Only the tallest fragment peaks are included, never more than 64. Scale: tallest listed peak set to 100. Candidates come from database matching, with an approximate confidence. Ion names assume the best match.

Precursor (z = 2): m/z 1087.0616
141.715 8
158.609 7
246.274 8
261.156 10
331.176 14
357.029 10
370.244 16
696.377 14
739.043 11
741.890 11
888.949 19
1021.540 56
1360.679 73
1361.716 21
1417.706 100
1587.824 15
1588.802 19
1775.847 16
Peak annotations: 261.16: y2, 696.38: y6, 1021.54: y9, 1360.68: y13, 1417.71: y14, 1587.82: y16
Assignment: GLGGIGMGLGPGGQPIDANHLNK
Conf.: 90%
Mass error: -1.1 ppm | Intensity explained: 63% | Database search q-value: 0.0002 | Measured neutral mass: 2172.109 Da | Specificity: one end was not made by the enzyme | Order not shown by the fragments: G1-M7, G8-L9, P11-Q14, P15-D17, A18-L21, N22-K23

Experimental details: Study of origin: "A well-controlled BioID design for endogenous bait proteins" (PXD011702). The material is from Homo sapiens. The study develops a BioID proximity-labelling design for endogenous p53 in which a T2A-BirA* module is knocked into the TP53 locus and a base editor converts T2A cleavage into a p53-BirA* fusion, giving isogenic control and bait populations. Endogenous-design samples are compared with forced overexpression of p53-BirA* and parental controls by label-free quantification after doxorubicin treatment, in biological triplicate. Sample details: strain: HCT116; material: cells; treatment: doxorubicin and biotin; dose: doxorubicin 1 µM; biotin 50 µM; time: 24 h; medium: McCoy's 5A with dialyzed FBS; extract: streptavidin enrichment of biotinylated proteins. Digestion of the proteins employed trypsin. The mass spectrometer used for acquisition was Q Exactive. These are deconvoluted peaks, so an ion of higher charge, the precursor included, can appear at its 1+ m/z.